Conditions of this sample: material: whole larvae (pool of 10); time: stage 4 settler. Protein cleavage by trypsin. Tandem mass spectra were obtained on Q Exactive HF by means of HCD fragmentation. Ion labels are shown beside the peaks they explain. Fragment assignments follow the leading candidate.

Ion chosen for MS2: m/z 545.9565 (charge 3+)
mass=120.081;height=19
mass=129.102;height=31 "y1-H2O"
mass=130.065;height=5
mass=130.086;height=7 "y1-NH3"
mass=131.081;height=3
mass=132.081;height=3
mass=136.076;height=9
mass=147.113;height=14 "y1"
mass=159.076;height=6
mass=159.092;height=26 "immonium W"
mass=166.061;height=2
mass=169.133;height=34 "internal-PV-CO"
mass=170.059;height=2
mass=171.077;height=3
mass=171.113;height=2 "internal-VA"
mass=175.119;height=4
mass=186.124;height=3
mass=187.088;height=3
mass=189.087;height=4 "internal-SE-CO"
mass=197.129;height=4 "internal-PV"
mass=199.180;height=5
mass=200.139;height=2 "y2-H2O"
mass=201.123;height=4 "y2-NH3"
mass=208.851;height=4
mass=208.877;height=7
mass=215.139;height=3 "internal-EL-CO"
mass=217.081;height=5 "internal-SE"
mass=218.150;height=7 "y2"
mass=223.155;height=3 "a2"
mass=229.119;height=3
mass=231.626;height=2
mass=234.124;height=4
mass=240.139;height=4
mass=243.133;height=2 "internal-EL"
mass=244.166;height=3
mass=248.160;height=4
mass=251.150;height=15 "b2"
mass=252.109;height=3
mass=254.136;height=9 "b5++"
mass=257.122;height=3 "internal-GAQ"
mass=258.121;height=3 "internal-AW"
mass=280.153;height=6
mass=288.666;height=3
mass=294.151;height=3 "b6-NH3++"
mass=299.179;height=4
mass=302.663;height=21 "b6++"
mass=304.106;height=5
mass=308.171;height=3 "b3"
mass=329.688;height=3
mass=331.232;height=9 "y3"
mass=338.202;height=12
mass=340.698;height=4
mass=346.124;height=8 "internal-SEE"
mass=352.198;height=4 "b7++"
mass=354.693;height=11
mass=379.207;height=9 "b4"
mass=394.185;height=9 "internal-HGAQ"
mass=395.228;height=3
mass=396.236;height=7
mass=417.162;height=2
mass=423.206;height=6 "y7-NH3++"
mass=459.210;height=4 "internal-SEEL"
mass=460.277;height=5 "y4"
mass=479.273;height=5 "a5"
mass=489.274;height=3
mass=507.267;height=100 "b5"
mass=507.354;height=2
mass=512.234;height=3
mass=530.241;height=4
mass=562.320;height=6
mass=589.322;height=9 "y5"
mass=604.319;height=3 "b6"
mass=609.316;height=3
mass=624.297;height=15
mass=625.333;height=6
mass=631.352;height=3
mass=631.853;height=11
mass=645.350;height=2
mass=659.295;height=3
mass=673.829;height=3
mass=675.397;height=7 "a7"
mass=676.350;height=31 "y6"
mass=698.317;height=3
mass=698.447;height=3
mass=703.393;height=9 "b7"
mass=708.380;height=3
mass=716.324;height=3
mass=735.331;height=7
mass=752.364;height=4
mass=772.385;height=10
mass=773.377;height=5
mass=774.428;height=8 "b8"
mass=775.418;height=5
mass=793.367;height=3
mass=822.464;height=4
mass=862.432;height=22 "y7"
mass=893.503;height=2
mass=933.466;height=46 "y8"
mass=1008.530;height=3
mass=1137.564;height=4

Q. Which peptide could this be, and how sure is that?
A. IHGAQPVAWSEELAK [0.99]

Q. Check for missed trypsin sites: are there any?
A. None present.

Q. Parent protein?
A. Peptidase S1 domain-containing protein (pdam_00009103, A0A3M6V2Y5, Pocillopora damicornis), residues 473 to 487 (other genes whose proteins hold it: 1).

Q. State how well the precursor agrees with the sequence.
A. The error is +3.7 ppm relative to the theoretical m/z of 545.9545.

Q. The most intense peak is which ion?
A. At m/z 507.267: b5, corresponding to the first 5 residues (IHGAQ), charge 1+.